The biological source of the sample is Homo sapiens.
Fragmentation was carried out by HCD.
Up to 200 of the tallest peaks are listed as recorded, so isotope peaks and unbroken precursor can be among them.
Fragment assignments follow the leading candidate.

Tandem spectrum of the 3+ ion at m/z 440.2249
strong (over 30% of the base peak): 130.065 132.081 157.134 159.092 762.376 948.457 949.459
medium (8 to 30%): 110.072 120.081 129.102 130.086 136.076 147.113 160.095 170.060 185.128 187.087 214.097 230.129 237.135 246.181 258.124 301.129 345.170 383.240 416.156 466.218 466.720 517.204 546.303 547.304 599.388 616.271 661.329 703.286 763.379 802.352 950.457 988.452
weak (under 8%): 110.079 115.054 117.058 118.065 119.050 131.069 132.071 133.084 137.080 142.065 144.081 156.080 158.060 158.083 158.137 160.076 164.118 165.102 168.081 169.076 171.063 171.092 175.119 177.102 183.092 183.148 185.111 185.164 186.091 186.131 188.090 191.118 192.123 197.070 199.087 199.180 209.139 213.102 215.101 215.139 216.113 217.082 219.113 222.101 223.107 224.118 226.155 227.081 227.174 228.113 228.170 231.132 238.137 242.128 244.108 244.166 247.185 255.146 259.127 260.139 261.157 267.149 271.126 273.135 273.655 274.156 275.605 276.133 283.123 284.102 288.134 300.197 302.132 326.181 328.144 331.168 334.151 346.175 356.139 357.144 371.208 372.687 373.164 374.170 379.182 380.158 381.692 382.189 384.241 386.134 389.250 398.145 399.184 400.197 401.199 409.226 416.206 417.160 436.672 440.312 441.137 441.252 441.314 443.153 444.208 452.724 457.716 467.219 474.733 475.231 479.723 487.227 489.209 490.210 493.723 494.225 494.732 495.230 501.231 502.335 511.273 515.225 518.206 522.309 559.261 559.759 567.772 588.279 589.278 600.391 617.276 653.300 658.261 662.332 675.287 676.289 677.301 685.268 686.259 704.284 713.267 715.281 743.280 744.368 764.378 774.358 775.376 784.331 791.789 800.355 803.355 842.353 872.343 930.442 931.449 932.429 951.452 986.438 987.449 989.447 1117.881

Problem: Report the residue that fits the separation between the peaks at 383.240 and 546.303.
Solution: They sit 163.063 apart, and that matches tyrosine (Y) (residue mass 163.063).

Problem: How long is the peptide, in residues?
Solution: Peptide length = 10 residues.

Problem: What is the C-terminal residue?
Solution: K, lysine.

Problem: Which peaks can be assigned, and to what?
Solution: 110.072 is imm H; 129.102 is y1-18; 130.086 is y1-17; 136.076 is imm Y; 137.080 is imm Y isotope; 147.113 is y1; 157.134 is a2; 158.137 is a2 isotope; 159.092 is imm W; 160.095 is imm W isotope; 185.128 is b2; 186.131 is b2 isotope; 209.139 is internal HV-28; 217.082 is internal TD; 228.170 is y2-18; 230.129 is internal AW-28; 231.132 is internal AW-28 isotope; 237.135 is internal HV; 238.137 is internal HV isotope; 246.181 is y2; 247.185 is y2 isotope; 258.124 is internal AW; 259.127 is internal AW isotope; 260.139 is internal WT-28; 273.135 is internal YH-28; 273.655 is y4^2+; 274.156 is y4^2+ isotope; 288.134 is internal WT; 301.129 is internal YH; 302.132 is internal YH isotope; 331.168 is y5^2+; 345.170 is internal WW-28; 346.175 is internal WW-28 isotope; 371.208 is b3; 372.687 is y6-18^2+; 373.164 is internal WW; 374.170 is internal WW isotope; 381.692 is y6^2+; 383.240 is y3; 384.241 is y3 isotope; 400.197 is internal YHV; 401.199 is internal YHV isotope; 416.156 is internal DYH; 417.160 is internal DYH isotope; 466.218 is y7-17^2+; 466.720 is y7-17^2+ isotope; 467.219 is y7-17^2+ 2nd isotope; 474.733 is y7^2+; 475.231 is y7^2+ isotope; 515.225 is internal DYHV; 517.204 is internal TDYH; 518.206 is internal TDYH isotope; 546.303 is y4; 547.304 is y4 isotope; 559.261 is y8-17^2+; 559.759 is y8-17^2+ isotope; 567.772 is y8^2+; 661.329 is y5; 662.332 is y5 isotope; 744.368 is y6-18; 762.376 is y6; 763.379 is y6 isotope; 764.378 is y6 2nd isotope; 930.442 is y7-18; 931.449 is y7-18 isotope; 948.457 is y7; 949.459 is y7 isotope; 950.457 is y7 2nd isotope

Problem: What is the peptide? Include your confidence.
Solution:
1. IAWWTDYHVK: high, 99%